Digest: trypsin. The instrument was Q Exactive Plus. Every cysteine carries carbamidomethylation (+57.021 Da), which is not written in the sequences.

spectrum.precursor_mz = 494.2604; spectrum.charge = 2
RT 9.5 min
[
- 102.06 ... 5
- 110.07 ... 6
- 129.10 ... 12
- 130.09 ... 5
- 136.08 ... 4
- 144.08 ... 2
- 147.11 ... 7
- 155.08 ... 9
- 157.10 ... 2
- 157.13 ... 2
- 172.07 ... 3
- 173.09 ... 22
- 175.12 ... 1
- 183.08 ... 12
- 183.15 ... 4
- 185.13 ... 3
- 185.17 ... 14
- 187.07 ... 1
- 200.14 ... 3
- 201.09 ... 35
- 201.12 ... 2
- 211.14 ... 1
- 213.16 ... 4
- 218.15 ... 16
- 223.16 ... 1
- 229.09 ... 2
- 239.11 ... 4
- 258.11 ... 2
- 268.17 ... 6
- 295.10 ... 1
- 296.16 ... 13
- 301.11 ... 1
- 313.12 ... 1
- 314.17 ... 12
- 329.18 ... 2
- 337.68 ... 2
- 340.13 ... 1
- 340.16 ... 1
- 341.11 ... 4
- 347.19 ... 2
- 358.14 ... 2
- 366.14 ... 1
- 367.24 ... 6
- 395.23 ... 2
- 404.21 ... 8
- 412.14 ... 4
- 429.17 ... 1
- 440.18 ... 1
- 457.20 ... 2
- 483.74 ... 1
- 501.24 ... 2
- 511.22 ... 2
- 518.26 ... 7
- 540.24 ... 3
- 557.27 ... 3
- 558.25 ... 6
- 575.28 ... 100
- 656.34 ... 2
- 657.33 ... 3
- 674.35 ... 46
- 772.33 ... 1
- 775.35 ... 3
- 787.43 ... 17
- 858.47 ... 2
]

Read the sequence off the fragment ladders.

The precursor m/z of 494.2604 at charge 2+ translates to a neutral mass of 986.506 Da.

y ladder from the C-terminus, baseline water + proton = 19.018:
y1 147.11: +128.09 = K
y2 218.15: +71.04 = A
y3 347.19: +129.04 = E
y4 404.21: +57.02 = G
y5 518.26: +114.05 = N
y6 575.28: +57.02 = G
y7 674.35: +99.07 = V
y8 787.43: +113.08 = L/I
y9 858.47: +71.04 = A
From the end of the y ladder to the whole peptide (MH+): 129.04 = E

b fragments, read from the N-terminus, starting with one proton (1.007):
b2 201.09: +200.08 = a gap that may be A + E (this step gives no order)
b3 314.17: +113.08 = L/I

For the matched peptide, EALVGNGEAK, the calculated mass is 986.503 Da. The ladders do not distinguish L from I.

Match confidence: very strong, 99%
Annotated peaks: 147.11 y1, 218.15 y2, 347.19 y3, 404.21 y4, 518.26 y5, 575.28 y6, 674.35 y7, 337.68 y7++, 787.43 y8, 858.47 y9, 201.09 b2, 314.17 b3, 129.10 y1-H2O, 130.09 y1-NH3, 200.14 y2-H2O, 201.12 y2-NH3, 329.18 y3-H2O, 501.24 y5-NH3, 557.27 y6-H2O, 558.25 y6-NH3, 656.34 y7-H2O, 657.33 y7-NH3, 183.08 b2-H2O, 296.16 b3-H2O, 395.23 b4-H2O, 102.06 a1, 173.09 a2, 144.08 int GN-CO, 157.10 int VG, 157.13 int AL-CO, 172.07 int GN, 185.13 int AL, 185.17 int LV-CO, 187.07 int GE, 213.16 int LV, 229.09 int GNG, 258.11 int GEA, 301.11 int NGE, 358.14 int GNGE